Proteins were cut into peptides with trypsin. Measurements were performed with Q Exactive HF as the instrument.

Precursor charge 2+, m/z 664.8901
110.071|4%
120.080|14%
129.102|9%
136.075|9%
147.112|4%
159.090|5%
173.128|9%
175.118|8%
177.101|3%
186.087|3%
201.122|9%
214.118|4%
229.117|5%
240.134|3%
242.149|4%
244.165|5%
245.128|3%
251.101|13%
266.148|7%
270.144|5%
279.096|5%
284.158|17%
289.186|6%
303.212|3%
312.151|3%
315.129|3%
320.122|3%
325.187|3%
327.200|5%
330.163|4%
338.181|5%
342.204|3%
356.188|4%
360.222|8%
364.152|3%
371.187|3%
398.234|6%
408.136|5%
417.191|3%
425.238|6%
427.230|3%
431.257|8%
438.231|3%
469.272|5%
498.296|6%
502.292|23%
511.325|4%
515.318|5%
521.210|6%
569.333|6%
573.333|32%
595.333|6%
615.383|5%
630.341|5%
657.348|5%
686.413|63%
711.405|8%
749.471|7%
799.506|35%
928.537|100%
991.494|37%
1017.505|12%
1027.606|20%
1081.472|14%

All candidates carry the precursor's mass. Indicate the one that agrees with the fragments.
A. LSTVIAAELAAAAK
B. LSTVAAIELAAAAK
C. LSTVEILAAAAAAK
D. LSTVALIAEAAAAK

LSTVEILAAAAAAK, listed as C. How many b and y ions match? 7 for A, 7 for B, 11 for C and 7 for D.

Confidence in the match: confident
Ions assigned:
y10	928.537
y8	686.413
y9	799.506
y7	573.333
y6	502.292
y11	1027.606
b3-H2O	284.158
b2	201.122
y1-H2O	129.102
a2	173.128
y5	431.257
y4	360.222
y3	289.186
internal VE	229.117
internal LAAA	327.200
y1	147.112
internal TVE	330.163
internal AAA	214.118
internal STVE	417.191
internal TVE-H2O	312.151